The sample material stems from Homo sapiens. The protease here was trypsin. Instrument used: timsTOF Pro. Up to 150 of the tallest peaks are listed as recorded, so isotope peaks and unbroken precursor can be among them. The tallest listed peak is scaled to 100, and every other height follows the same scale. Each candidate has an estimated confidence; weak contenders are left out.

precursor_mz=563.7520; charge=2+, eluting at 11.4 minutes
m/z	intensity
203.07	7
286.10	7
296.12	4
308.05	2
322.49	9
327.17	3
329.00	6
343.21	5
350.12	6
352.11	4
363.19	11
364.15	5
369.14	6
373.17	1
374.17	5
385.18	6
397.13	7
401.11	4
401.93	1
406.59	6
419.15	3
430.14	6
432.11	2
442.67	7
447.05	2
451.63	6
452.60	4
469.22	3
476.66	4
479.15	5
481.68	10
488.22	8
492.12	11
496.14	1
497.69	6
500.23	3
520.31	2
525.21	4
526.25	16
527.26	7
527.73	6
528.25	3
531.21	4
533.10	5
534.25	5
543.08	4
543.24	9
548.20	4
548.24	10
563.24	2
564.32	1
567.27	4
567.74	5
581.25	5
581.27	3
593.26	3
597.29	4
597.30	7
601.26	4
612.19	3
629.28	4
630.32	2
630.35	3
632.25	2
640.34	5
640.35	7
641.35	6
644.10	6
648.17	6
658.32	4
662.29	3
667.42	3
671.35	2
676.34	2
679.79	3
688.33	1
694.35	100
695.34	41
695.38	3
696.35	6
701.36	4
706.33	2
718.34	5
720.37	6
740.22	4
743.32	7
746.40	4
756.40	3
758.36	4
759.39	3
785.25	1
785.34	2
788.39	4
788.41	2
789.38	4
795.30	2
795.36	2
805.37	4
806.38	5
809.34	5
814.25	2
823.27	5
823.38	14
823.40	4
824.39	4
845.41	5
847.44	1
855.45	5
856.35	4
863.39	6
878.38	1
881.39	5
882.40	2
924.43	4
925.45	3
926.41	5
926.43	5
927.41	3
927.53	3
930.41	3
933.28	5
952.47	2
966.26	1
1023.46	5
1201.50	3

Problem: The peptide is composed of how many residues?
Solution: Its length is 10 residues.

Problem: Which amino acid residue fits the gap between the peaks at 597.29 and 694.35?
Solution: Taking the difference yields 97.06, in agreement with proline (P), residue mass 97.05.

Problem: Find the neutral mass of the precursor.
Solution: A neutral mass of 1125.489 Da follows from (m/z − 1.00728) × 2.

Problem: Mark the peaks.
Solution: b2 203.07, b3-18 286.10, y3 363.19, y4 526.25, y5 597.29, y6-18 676.34, y6 694.35, y6 13C 695.34, y6 13C2 696.35, y7-18 805.37, y7 823.38, y7 13C 824.39, y8 924.43

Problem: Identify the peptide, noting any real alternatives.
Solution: {"DSTEPAYSEK": 0.99}